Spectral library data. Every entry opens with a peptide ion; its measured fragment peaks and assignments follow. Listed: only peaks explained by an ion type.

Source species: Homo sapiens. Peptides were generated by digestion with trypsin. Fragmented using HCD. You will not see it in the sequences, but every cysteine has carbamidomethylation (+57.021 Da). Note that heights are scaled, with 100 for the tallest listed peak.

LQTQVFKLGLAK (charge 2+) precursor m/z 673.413
<peaks>
101.072; 11 (immonium Q)
120.081; 28 (immonium F)
129.103; 77 (y(1)-H2O)
130.087; 23 (y(1)-NH3)
147.113; 24 (y(1))
200.140; 100 (y(2)-H2O)
201.124; 24 (y(2)-NH3)
218.151; 18 (y(2))
225.124; 22 (b(2)-NH3)
242.151; 49 (b(2))
325.189; 9 (b(3)-H2O)
329.182; 17 (int TQV)
343.199; 7 (b(3))
388.257; 19 (y(4))
412.292; 7 (int KLGL)
501.341; 22 (y(5))
608.365; 8 (y(11)-NH3++)
629.437; 16 (y(6))
776.504; 32 (y(7))
875.575; 19 (y(8))
1104.680; 21 (y(10))
</peaks>
How sure: 99%

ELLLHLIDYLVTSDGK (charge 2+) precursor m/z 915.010
<peaks>
129.102; 40 (y(1)-H2O)
130.086; 30 (y(1)-NH3)
136.076; 45 (immonium Y)
147.113; 40 (y(1))
199.180; 33 (int LL-CO)
201.124; 21 (int VT)
204.134; 72 (y(2))
215.139; 39 (a(2))
223.156; 14 (int LH-CO)
227.176; 34 (int LL)
243.133; 72 (b(2))
251.150; 39 (int LH)
356.220; 57 (b(3))
364.234; 24 (int LLH)
406.193; 42 (y(4))
507.239; 70 (y(5))
578.365; 30 (a(5))
588.349; 15 (b(5)-H2O)
606.355; 34 (b(5))
680.853; 32 (y(12)++)
719.434; 41 (b(6))
882.449; 31 (y(8))
997.479; 64 (y(9))
1110.582; 99 (y(10))
1223.663; 100 (y(11))
1360.725; 55 (y(12))
1473.782; 13 (y(13))
</peaks>
How sure: 99%

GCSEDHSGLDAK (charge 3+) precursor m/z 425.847
<peaks>
102.056; 24 (immonium E)
110.072; 62 (immonium H)
129.102; 96 (y(1)-H2O)
130.087; 27 (y(1)-NH3)
147.113; 59 (y(1))
190.065; 22 (a(2))
200.139; 12 (y(2)-H2O)
201.124; 9 (y(2)-NH3)
218.060; 28 (b(2))
218.150; 100 (y(2))
364.189; 5 (y(7)++)
421.708; 18 (y(8)++)
469.169; 15 (int SEDH)
477.223; 11 (y(9)-H2O++)
503.282; 11 (y(5))
529.742; 90 (y(10)++)
590.310; 24 (y(6))
727.373; 9 (y(7))
</peaks>
How sure: 99%

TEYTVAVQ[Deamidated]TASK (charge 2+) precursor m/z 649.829
<peaks>
129.102; 28 (y(1)-H2O)
130.087; 6 (y(1)-NH3)
136.076; 46 (immonium Y)
143.118; 7 (int VA-CO)
147.113; 5 (y(1))
159.077; 5 (int AS)
171.113; 6 (int VA)
173.129; 5 (int TV-CO)
201.124; 11 (int TV)
203.103; 74 (a(2))
213.087; 5 (b(2)-H2O)
231.098; 100 (b(2))
237.124; 5 (int YT-CO)
247.108; 14 (int YT-H2O)
265.119; 16 (int YT)
305.183; 5 (y(3))
394.162; 14 (b(3))
406.230; 16 (y(4))
477.198; 11 (b(4)-H2O)
535.274; 13 (y(5))
634.342; 16 (y(6))
705.380; 42 (y(7))
804.448; 37 (y(8))
905.498; 40 (y(9))
1068.560; 56 (y(10))
</peaks>
How sure: 99%

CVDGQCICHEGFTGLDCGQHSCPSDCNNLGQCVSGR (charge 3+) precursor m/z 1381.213
<peaks>
319.172; 46 (y(3))
346.119; 8 (int GQC)
375.134; 11 (b(3))
385.126; 7 (int HSC)
432.156; 9 (b(4))
542.204; 10 (b(5)-H2O)
578.271; 29 (y(5))
706.333; 12 (y(6))
763.349; 77 (y(7))
876.437; 31 (y(8))
965.882; 10 (y(17)-NH3++)
974.383; 10 (y(17)++)
1130.425; 25 (b(9))
1138.446; 24 (y(20)-NH3++)
1146.961; 25 (y(20)++)
1204.465; 11 (y(21)++)
1247.536; 8 (y(11)-NH3)
1259.462; 40 (b(10))
1264.550; 79 (y(11))
1289.531; 13 (y(23)++)
1379.565; 14 (y(12))
1435.558; 10 (a(12))
1463.547; 13 (b(12))
1506.586; 10 (y(27)++)
1563.666; 100 (y(14))
1566.638; 12 (y(28)-NH3++)
1723.710; 51 (y(15))
1792.710; 12 (y(16)-H2O)
1810.691; 53 (y(16))
1849.717; 10 (b(16))
</peaks>
How sure: 99%

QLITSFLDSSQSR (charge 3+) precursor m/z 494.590
<peaks>
201.123; 4 (int LD-CO)
229.118; 5 (int LD)
242.149; 6 (b(2))
262.149; 7 (y(2))
331.143; 4 (y(6)-H2O++)
355.232; 4 (b(3))
390.208; 8 (y(3))
477.242; 28 (y(4))
525.298; 6 (b(5)-H2O)
564.273; 68 (y(5))
661.288; 21 (y(6)-H2O)
672.374; 15 (b(6)-H2O)
679.300; 100 (y(6))
690.385; 6 (b(6))
792.390; 15 (y(7))
</peaks>
How sure: 99%